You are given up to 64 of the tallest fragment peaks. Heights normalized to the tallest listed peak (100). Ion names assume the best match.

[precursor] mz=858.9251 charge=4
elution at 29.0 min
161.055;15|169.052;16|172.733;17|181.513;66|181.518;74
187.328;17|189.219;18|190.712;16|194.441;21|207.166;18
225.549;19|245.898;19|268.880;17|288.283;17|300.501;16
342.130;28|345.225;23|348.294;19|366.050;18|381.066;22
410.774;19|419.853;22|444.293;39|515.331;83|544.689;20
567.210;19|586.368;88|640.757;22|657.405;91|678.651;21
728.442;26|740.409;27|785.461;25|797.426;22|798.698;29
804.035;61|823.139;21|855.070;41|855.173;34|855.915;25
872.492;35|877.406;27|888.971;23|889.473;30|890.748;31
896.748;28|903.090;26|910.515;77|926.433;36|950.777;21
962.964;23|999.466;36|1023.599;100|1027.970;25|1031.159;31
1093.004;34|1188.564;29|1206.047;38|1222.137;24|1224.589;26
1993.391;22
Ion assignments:
ion	m/z
y3	345.225
y4	444.293
y5	515.331
y6	586.368
y7	657.405
y8	728.442
y9	785.461
y10	872.492
y20(2+)	855.915
y23(2+)	999.466
y27(3+)	804.035
b7	740.409
b8	797.426
b9	910.515
b10	1023.599
int(PED)	342.130
Likeliest peptide: AITFHVAGLLPEDAGTEGAGHADGSADSGAAAAVVAR - 90%
PTMs: none; Molecular formula: C146H230N44O52; Precursor error: +0.2 ppm; Matched intensity: 41%; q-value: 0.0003; Source protein: Uncharacterized protein (CHLRE_12g488750v5, A0A2K3D283); Position in protein: 700-736; Organism: Chlamydomonas reinhardtii; Stretches of unproven order: A1-A7, P11-A14, G15-E17, G18-D27, V35-R37

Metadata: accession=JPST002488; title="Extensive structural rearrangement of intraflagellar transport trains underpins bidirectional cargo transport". Species sampled: Chlamydomonas reinhardtii. Sample conditions: strain: CC-4422 (dhc1b-3, mt+); genotype: dhc1b-3 temperature-sensitive dynein-2 heavy chain mutant; material: cilia; treatment: 34 °C for 10 hours, in situ DSSO cross-linking; medium: Tris-acetate-phosphate (TAP); extract: DSSO cross-linked peptides, size exclusion chromatography fraction; fraction: SEC B2. The enzyme used for digestion was trypsin. The instrument was Orbitrap Eclipse.